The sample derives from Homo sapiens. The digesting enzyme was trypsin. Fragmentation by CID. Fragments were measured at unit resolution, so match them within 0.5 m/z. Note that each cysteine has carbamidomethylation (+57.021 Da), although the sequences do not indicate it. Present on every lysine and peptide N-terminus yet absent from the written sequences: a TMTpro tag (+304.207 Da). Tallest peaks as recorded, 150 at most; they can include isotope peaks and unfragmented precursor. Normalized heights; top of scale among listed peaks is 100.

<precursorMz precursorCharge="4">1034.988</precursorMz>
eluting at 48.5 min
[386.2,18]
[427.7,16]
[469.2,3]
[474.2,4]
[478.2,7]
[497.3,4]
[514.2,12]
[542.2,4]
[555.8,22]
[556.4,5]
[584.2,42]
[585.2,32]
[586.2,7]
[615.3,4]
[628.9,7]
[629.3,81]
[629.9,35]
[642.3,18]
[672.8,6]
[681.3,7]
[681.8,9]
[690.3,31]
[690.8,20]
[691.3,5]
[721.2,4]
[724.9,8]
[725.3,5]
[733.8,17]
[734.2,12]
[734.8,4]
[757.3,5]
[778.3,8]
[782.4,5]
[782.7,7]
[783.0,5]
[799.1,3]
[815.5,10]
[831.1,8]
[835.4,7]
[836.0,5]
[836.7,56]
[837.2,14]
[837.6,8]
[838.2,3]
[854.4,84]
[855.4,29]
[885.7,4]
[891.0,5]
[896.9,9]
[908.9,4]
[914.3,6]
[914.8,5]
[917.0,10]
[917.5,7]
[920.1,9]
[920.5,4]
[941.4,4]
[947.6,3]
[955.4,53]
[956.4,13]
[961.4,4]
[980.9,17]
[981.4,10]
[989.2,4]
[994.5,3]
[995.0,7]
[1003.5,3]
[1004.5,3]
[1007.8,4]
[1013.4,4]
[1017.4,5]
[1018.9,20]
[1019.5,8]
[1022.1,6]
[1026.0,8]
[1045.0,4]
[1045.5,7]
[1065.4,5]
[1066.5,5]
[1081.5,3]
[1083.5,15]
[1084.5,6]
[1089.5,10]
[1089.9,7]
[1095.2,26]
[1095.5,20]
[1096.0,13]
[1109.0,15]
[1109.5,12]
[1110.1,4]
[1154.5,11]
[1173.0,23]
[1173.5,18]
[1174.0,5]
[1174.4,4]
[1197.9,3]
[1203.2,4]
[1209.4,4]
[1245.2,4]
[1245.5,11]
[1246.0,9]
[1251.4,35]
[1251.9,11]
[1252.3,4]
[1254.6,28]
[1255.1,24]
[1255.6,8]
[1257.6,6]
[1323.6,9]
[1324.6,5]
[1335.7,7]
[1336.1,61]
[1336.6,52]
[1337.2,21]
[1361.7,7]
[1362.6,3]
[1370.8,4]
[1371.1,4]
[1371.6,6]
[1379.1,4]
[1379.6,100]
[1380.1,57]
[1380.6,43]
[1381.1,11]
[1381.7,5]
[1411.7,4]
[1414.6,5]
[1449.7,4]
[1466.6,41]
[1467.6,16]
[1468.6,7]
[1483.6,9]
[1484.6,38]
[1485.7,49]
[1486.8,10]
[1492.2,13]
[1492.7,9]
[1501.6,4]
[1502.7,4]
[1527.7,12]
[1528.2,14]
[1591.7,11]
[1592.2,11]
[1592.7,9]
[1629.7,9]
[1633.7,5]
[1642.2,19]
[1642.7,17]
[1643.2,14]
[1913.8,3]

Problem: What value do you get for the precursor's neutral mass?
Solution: (m/z − 1.00728) × 4 = 4135.923 Da.

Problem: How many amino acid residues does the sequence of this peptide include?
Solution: The peptide is 32 residues long.

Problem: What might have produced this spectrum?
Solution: RSPSSQYFPSNNYQQQQYYSPQAQTPDQQPNR 99%

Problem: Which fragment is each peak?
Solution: 386.2 = y3, 427.7 = y7^2+, 474.2 = b6^2+, 478.2 = y8^2+, 514.2 = y4, 542.2 = y9^2+, 555.8 = b7^2+, 629.3 = b8^2+, 642.3 = y5, 690.3 = y12^2+, 733.8 = y13^2+, 757.3 = y6, 815.5 = y14^2+, 835.4 = b12^2+, 854.4 = y7, 855.4 = y7 isotope, 896.9 = y15^2+, 917.0 = b13^2+, 947.6 = b6, 955.4 = y8, 956.4 = y8 isotope, 980.9 = b14^2+, 1045.0 = b15^2+, 1065.4 = y9-H2O, 1066.5 = y9-NH3, 1083.5 = y9, 1084.5 = y9 isotope, 1089.5 = y18^2+, 1109.0 = b16^2+, 1154.5 = y10, 1173.0 = b17^2+, 1245.5 = b18-H2O^2+, 1254.6 = b18^2+, 1257.6 = b8, 1336.1 = b19^2+, 1361.7 = y12-H2O, 1379.6 = y12, 1380.1 = b20^2+, 1466.6 = y13, 1467.6 = y13 isotope, 1492.2 = b22^2+, 1528.2 = b23^2+, 1591.7 = b24^2+, 1629.7 = y14, 1642.2 = b25^2+

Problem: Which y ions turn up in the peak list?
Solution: y3, y4, y5, y6, y7, y8, y9, y10, y12, y13, y14, y15 and y18.

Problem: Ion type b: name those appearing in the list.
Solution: b6, b7, b8, b12, b13, b14, b15, b16, b17, b18, b19, b20, b22, b23, b24 and b25.